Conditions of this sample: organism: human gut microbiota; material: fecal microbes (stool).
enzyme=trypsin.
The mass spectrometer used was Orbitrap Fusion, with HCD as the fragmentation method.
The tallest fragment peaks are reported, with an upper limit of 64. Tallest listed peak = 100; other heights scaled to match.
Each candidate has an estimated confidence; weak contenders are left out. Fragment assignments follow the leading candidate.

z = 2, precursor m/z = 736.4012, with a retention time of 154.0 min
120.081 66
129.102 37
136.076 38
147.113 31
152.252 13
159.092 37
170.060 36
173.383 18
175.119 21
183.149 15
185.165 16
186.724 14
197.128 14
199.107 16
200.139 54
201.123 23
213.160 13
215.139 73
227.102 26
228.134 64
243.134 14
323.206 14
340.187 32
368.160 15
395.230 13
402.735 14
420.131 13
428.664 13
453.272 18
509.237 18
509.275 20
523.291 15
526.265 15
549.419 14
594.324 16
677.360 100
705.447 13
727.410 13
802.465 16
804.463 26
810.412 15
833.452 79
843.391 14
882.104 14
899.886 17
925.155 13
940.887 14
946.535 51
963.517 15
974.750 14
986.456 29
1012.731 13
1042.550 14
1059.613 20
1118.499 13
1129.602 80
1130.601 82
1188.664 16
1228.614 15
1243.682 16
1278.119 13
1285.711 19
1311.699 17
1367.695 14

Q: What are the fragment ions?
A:
129.10 → y1-H2O
136.08 → imm Y
147.11 → y1
159.09 → imm W
200.14 → y2-H2O
201.12 → y2-NH3
340.19 → internal-PEL
453.27 → internal-PELI
509.28 → y4
526.27 → b4
677.36 → y6
833.45 → y8
946.54 → y9
963.52 → b9
1059.61 → y10
1188.66 → y11
1285.71 → y12

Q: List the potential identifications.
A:
1. WPELIGVPAQYAK [0.99]

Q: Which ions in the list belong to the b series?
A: b4 and b9.